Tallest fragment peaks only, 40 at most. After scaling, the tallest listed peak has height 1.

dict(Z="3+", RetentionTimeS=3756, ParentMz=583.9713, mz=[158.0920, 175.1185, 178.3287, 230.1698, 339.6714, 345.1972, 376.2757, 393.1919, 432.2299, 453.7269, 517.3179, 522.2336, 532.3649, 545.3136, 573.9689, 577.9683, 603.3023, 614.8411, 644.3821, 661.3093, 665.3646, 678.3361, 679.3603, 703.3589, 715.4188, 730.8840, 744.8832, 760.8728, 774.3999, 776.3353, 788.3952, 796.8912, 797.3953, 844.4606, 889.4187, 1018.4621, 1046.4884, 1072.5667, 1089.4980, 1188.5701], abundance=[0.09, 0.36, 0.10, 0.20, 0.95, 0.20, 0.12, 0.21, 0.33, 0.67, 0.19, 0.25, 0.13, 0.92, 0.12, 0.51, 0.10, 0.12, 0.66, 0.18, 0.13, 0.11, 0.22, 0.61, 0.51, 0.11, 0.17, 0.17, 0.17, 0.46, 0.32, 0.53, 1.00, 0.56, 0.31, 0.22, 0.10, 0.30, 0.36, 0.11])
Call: [TMT6plex]-DSIVAELDREMSR
Match probability: 99%
Also possible: n/a
Chemical formula: C69[13C]4H125N20[15N]O26S
Monoisotopic mass: 1748.8930 Da
Precursor error: -0.5 ppm
Matched intensity: 79%
Cleavages seen: 11 of 12
Measured neutral mass: 1748.892 Da
Order not fixed by the main ion series: L7-D8
Identified fragments:
m/z 158.09: y1-NH3
m/z 175.12: y1
m/z 230.17: cleaved tag
m/z 339.67: y5^2
m/z 345.20: b1
m/z 393.19: y3
m/z 432.23: b2
m/z 453.73: y7^2
m/z 517.32: a3
m/z 522.23: y4
m/z 545.31: b3
m/z 577.97: prec-H2O^3
m/z 603.30: y10^2
m/z 614.84: b9^2
m/z 644.38: b4
m/z 661.31: y5-NH3
m/z 678.34: y5
m/z 679.36: b10^2
m/z 703.36: y12^2
m/z 715.42: b5
m/z 744.88: b11^2
m/z 776.34: y6-NH3
m/z 788.40: b12^2
m/z 844.46: b6
m/z 889.42: y7-NH3
m/z 1018.46: y8-NH3
m/z 1072.57: b8
m/z 1089.50: y9-NH3
m/z 1188.57: y10-NH3

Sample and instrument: The sample material stems from Homo sapiens. Sample conditions: material: cultured cells. The peptides result from digestion with trypsin. Setup: Orbitrap Fusion Lumos, HCD.